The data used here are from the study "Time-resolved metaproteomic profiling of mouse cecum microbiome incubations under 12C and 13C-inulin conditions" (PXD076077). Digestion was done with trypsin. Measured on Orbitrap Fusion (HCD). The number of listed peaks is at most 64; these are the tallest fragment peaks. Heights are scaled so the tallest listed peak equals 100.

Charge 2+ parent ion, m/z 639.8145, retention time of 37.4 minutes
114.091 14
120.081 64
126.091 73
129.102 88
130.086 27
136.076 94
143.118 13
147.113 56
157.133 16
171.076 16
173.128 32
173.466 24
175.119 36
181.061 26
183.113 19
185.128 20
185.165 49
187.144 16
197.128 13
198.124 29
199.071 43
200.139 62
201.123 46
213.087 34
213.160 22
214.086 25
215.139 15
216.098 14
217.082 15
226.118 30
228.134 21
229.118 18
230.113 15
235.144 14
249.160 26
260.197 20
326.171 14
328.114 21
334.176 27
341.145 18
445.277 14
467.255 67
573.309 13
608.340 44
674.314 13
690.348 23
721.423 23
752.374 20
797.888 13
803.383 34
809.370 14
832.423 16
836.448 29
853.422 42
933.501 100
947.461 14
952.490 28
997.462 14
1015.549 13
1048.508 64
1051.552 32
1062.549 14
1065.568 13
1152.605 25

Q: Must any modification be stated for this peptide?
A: Modifications to report: none.

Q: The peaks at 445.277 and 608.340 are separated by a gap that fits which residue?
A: The match is tyrosine (Y): gap 163.063, residue mass 163.063.

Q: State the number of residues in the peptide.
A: It contains 11 residues.

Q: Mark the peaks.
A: y1 at 147.113, y2 at 260.197, y4 at 445.277, y5 at 608.340, y6 at 721.423, y7 at 836.448, y8 at 933.501, y8^2+ at 467.255, y9 at 1062.549, b2 at 217.082, y1-H2O at 129.102, y1-NH3 at 130.086, b2-H2O at 199.071, b3-H2O at 328.114, PDI internal at 326.171, PDIYNA internal at 674.314, immonium Y at 136.076

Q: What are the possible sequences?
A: ESEPDIYNAIK, 99%

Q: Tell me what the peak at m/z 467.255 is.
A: Ion y8^2+ is the peak at m/z 467.255: the last 8 residues (PDIYNAIK), charge 2+.

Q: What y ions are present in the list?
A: y1, y2, y4, y5, y6, y7, y8 and y9.

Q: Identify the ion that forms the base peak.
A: That's y8 at m/z 933.501, in other words the last 8 residues (PDIYNAIK), charge 1+.